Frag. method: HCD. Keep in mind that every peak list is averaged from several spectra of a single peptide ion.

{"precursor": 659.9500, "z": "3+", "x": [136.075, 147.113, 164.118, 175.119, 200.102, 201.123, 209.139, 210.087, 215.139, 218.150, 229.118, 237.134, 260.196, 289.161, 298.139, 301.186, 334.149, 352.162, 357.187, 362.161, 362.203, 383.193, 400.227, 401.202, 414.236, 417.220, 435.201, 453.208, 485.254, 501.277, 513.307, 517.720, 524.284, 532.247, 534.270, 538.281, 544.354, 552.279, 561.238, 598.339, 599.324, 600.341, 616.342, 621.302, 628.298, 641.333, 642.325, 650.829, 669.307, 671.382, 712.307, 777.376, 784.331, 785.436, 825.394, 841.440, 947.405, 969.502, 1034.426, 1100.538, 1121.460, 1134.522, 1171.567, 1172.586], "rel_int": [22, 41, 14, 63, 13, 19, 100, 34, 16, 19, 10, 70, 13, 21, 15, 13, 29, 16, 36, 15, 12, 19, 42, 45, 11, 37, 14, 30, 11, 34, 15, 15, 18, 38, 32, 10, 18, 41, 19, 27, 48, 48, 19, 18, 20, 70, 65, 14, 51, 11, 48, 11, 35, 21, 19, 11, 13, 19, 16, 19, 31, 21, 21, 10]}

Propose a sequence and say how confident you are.
HVDTV[Dioxidation]C[Carbamidomethyl]ISSYDHDNQR, probability 0.99

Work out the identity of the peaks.
Imm-Y 136.075; y1 175.119; a2 209.139; b2 237.134; b3-H2O 334.149; b3 352.162; y3 417.220; b4-H2O 435.201; b4 453.208; y8++ 517.720; y4 532.247; y9++ 561.238; y5 669.307; y6 784.331; y8 1034.426; y9 1121.460

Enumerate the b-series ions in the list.
b2, b3 and b4.